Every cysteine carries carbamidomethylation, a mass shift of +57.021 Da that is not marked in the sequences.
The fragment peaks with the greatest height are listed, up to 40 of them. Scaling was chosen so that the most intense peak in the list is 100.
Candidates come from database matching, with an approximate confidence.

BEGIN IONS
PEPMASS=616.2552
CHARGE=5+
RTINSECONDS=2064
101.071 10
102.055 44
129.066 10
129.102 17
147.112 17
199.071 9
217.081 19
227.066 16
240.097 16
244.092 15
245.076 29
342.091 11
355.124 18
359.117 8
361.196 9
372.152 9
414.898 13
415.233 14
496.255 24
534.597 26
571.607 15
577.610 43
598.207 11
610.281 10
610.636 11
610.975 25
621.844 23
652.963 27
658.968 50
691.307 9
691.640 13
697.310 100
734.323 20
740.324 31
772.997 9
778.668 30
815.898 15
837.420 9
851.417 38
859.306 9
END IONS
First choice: EQDQDQDEDEDEDEDQPRKSREWR (0.90)
Precursor mass error: -3.8 ppm | Matched intensity: 68% | Bond coverage: 9 of 23 | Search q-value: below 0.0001 | Order taken from the database: E1-Q6, E10-D11, E14-D15, Q16-E22, W23-R24
Peak assignments:
mz,ion
361.196,y2
621.844,y9^2+
414.898,y9^3+
496.255,y11^3+
534.597,y12^3+
577.610,y13^3+
658.968,y15^3+
697.310,y16^3+
740.324,y17^3+
778.668,y18^3+
859.306,b7
240.097,b2-H2O
355.124,b3-H2O
598.207,b5-H2O
102.055,a1
217.081,internal DE-CO
227.066,internal DE-H2O
244.092,internal QD
245.076,internal DE
359.117,internal DQD
372.152,internal QDQ
101.071,Q immonium
415.233,y9^3+ isotope

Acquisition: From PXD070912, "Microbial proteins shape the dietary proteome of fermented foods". The proteins were cleaved with trypsin. Note that the data were acquired on Orbitrap Exploris 480 with HCD fragmentation.